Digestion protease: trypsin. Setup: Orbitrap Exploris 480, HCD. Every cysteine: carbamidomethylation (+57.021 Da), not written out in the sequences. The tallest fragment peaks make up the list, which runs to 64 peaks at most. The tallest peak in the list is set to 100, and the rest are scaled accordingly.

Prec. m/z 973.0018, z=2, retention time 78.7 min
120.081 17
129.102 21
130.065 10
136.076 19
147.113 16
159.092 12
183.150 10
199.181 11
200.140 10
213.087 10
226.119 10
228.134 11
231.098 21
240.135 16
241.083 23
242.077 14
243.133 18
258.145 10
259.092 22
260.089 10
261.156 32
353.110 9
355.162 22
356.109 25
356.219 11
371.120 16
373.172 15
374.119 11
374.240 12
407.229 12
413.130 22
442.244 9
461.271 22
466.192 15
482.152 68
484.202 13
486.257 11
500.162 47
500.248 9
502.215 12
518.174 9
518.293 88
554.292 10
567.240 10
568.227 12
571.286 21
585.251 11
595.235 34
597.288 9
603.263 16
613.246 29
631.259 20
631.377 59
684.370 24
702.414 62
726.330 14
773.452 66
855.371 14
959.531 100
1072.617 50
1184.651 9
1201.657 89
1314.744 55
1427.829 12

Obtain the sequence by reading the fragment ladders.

At charge 2+, a precursor m/z of 973.0018 gives a neutral mass of 1943.989 Da.

y series read C-terminus first; origin at water plus a proton (19.018):
y1 147.113: +128.095 = K
y2 261.156: +114.043 = N
y3 374.240: +113.084 = L/I
y4 461.271: +87.031 = S
y5 518.293: +57.022 = G
y6 631.377: +113.084 = L/I
y7 702.414: +71.037 = A
y8 773.452: +71.038 = A
y9 959.531: +186.079 = W
y10 1072.617: +113.086 = L/I
y11 1201.657: +129.040 = E
y12 1314.744: +113.087 = L/I
y13 1427.829: +113.085 = L/I
Going from the last y ion to the whole peptide (MH+): 517.17 = a stretch that the mass alone does not identify

Take a proton (1.007) as the start and read the b series from the N-terminus:
b2 259.092: +258.085 = tentatively E + E
b3 374.119: +115.027 = D
b5 518.174: +144.055 = possibly G + S (order not shown)
b6 631.259: +113.085 = L/I

Putting the steps together: [258.085 Da]D[144.055 Da]LLELWAALGSLNK. This is not a full sequence. Each L may be isoleucine.

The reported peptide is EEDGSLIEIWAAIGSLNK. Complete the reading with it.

The gap of 258.085 is EE, calculated 258.085.
The gap of 144.055 is GS, calculated 144.053.
Peptide mass: 1943.984 Da (calculated).

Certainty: 99%
Annotation: 129.102 is y1-H2O+; 147.113 is y1+; 159.092 is imm W; 200.140 is int(LN-CO); 228.134 is int(LN); 231.098 is a2+; 240.135 is int(GSL-H2O); 241.083 is b2-H2O+; 242.077 is int(DGS-H2O); 243.133 is int(IE); 258.145 is int(GSL); 259.092 is b2+; 260.089 is int(DGS); 261.156 is y2+; 356.109 is b3-H2O+; 356.219 is int(LIE); 373.172 is int(DGSL); 374.119 is b3+; 374.240 is y3+; 413.130 is b4-H2O+; 442.244 is int(IWAA); 461.271 is y4+; 500.162 is b5-H2O+; 500.248 is int(EIWA); 518.174 is b5+; 518.293 is y5+; 603.263 is a6+; 613.246 is b6-H2O+; 631.259 is b6+; 631.377 is y6+; 702.414 is y7+; 726.330 is b7-H2O+; 773.452 is y8+; 855.371 is b8-H2O+; 959.531 is y9+; 1072.617 is y10+; 1201.657 is y11+; 1314.744 is y12+; 1427.829 is y13+